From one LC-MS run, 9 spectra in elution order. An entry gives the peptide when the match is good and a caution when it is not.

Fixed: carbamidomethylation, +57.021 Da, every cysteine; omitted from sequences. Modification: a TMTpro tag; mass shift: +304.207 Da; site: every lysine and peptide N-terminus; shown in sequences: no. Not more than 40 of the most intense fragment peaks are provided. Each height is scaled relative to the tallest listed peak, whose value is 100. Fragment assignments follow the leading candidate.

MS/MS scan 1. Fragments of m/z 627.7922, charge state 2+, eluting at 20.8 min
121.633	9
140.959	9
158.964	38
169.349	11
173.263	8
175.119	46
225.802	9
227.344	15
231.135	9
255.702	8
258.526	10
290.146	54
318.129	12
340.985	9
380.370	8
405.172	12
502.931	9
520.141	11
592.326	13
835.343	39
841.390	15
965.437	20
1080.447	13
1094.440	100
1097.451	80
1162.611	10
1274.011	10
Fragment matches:
y1 175.119
y2 290.146
y3 405.172
y7 835.343
b3 592.326
b6 965.437
Peptide call: DTAEEDDR (prob. 85%)
Elemental formula: C43[13C]7H80N12[15N]2O23
Protein's organism: Rattus norvegicus

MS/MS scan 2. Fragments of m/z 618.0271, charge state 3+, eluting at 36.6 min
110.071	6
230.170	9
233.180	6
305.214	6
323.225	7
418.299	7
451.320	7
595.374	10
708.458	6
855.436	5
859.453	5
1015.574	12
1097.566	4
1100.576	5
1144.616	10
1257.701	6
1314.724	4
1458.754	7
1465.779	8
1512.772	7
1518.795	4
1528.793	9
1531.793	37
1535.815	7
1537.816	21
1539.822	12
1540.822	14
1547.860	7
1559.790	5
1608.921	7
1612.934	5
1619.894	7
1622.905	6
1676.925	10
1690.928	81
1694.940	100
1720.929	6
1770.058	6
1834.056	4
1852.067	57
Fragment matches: none
Peptide call: not identified

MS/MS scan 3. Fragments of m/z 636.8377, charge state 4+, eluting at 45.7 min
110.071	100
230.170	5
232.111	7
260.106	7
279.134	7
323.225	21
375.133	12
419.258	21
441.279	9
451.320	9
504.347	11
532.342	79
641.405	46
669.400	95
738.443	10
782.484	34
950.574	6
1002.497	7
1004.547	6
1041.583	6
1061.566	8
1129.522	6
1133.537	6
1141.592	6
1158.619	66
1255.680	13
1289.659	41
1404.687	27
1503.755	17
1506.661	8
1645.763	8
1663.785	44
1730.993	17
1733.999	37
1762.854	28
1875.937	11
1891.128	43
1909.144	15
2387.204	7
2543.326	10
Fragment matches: none
Peptide call: no confident match

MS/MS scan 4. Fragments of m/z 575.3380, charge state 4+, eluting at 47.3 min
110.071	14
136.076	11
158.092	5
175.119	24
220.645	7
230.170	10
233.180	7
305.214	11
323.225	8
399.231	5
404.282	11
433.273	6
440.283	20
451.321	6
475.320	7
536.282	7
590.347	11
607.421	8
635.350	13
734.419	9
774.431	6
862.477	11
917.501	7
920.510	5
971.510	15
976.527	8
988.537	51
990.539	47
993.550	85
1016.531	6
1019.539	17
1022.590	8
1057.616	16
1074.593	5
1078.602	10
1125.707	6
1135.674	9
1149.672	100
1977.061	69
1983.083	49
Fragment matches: none
Peptide call: no confident match

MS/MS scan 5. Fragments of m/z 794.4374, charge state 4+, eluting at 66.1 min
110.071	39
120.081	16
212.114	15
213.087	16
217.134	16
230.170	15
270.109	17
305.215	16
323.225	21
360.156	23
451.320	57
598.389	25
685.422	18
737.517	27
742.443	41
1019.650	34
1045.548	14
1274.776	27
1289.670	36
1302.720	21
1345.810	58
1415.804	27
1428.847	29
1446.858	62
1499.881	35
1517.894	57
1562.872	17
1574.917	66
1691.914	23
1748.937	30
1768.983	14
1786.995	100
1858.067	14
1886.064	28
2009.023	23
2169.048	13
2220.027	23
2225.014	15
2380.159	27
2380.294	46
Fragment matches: none
Peptide call: no peptide assigned

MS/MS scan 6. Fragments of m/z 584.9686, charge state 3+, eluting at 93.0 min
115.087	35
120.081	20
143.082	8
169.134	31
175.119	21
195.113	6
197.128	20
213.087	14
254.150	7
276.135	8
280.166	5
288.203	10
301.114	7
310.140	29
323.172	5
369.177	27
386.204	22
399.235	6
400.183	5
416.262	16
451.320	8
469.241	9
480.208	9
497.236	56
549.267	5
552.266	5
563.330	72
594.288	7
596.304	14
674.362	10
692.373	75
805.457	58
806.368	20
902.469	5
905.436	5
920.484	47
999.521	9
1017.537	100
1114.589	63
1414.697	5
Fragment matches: none
Peptide call: unknown

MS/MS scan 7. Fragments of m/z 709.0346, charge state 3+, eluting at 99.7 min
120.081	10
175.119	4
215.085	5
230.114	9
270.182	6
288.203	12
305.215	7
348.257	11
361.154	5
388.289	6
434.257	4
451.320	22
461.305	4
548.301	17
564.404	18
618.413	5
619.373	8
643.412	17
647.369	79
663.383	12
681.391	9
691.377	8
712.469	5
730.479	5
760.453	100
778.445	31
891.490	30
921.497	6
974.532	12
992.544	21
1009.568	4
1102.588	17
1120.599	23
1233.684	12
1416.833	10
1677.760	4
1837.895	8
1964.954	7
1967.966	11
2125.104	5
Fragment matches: none
Peptide call: none found

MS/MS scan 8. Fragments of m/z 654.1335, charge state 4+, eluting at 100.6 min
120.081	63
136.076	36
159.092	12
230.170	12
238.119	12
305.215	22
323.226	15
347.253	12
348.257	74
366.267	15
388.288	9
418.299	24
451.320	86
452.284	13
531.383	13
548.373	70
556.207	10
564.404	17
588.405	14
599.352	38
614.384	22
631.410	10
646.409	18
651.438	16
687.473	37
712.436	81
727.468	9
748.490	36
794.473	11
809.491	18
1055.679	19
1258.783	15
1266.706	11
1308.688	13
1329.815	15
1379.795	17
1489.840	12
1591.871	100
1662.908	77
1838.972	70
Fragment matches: none
Peptide call: no confident match

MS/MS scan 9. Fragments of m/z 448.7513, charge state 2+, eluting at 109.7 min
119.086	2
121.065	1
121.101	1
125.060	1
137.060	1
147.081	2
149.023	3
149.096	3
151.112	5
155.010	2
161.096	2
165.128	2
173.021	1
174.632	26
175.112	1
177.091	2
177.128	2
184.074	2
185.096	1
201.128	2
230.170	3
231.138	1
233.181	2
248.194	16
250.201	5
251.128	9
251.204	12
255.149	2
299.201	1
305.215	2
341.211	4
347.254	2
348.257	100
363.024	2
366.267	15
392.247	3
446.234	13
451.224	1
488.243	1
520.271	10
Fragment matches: none
Peptide call: no peptide assigned

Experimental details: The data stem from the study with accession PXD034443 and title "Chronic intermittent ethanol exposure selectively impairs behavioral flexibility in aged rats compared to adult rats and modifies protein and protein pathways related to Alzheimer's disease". Sample: Rattus norvegicus. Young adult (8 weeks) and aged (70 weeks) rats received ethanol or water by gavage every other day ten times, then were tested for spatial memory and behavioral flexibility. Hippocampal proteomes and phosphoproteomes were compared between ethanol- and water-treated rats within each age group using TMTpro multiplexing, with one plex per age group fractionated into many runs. Conditions of this sample: material: hippocampus; time: aged (70 weeks old at start); tmt mix: ethanol gavage and water gavage rats; fraction: 8. The digesting enzyme was trypsin. MS used: Q Exactive HF.